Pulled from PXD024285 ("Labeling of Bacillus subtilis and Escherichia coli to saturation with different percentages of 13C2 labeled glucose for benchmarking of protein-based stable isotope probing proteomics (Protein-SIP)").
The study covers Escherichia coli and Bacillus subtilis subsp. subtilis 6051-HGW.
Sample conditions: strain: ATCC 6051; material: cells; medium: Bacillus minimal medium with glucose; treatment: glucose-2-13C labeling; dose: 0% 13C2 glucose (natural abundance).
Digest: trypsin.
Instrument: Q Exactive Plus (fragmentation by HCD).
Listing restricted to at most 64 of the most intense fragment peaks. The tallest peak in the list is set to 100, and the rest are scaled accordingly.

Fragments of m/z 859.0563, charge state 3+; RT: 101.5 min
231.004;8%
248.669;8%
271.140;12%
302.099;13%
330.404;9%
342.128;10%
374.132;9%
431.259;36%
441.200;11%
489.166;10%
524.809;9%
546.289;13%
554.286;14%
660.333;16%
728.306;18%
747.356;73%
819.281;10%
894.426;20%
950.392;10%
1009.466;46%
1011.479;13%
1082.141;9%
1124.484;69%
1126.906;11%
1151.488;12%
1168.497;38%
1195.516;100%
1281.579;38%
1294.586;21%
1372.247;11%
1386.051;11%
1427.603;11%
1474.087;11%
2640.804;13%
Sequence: GVNFYM(ox)PEDVLVADDFSNDANVK (prob. 99%)
Formula: C113H167N27O40S; Calculated monoisotopic mass: 2574.1584 Da; Precursor error: -4.4 ppm; Explained intensity: 77%; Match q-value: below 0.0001; Protein's organism: Bacillus subtilis; Neutral mass: 2574.147 Da
Peak assignments: 271.140 is b3+, 302.099 is ADD internal, 342.128 is PED internal, 431.259 is y4+, 441.200 is PEDV internal, 489.166 is M(ox)PED internal, 546.289 is y5+, 660.333 is y6+, 728.306 is b6+, 747.356 is y7+, 894.426 is y8+, 1009.466 is y9+, 1124.484 is y10+, 1151.488 is b10-NH3+, 1168.497 is b10+, 1195.516 is y11+, 1281.579 is b11+, 1294.586 is y12+